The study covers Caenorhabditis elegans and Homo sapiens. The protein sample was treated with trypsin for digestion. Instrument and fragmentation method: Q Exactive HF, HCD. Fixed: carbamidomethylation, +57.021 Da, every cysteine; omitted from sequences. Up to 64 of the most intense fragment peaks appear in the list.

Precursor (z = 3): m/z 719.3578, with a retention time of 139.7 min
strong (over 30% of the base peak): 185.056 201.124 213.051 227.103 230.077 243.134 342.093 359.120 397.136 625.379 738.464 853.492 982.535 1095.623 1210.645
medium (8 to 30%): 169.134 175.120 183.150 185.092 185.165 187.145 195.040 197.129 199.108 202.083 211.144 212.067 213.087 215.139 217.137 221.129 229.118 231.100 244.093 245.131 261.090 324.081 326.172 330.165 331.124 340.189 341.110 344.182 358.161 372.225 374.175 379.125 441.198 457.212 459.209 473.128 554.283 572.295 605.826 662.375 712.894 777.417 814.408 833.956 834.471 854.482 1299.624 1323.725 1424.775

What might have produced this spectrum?
- DNEMLETIDIEDLPRPQK, 0.99

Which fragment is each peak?
y3 = 372.225 | y5 = 625.379 | y6 = 738.464 | y7 = 853.492 | y8 = 982.535 | y9 = 1095.623 | y10 = 1210.645 | y10++ = 605.826 | y11 = 1323.725 | y11++ = 662.375 | y12 = 1424.775 | y12++ = 712.894 | y13++ = 777.417 | y14++ = 833.956 | b2 = 230.077 | b3 = 359.120 | b2-H2O = 212.067 | b2-NH3 = 213.051 | b3-H2O = 341.110 | b3-NH3 = 342.093 | a2 = 202.083 | a3 = 331.124 | int. LP-CO = 183.150 | int. TI-CO = 187.145 | int. TI-H2O = 197.129 | int. ID-CO = 201.124 | int. LP = 211.144 | int. ET-H2O = 213.087 | int. TI = 215.139 | int. ML-CO = 217.137 | int. ID = 229.118 | int. ET = 231.100 | int. LE = 243.134 | int. NE = 244.093 | int. ML = 245.131 | int. EM = 261.090 | int. DLP = 326.172 | int. TID = 330.165 | int. LET = 344.182 | int. DIE = 358.161 | int. EML = 374.175 | int. ETID = 459.209

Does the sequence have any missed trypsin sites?
Zero missed sites.

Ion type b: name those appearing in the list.
b2 and b3.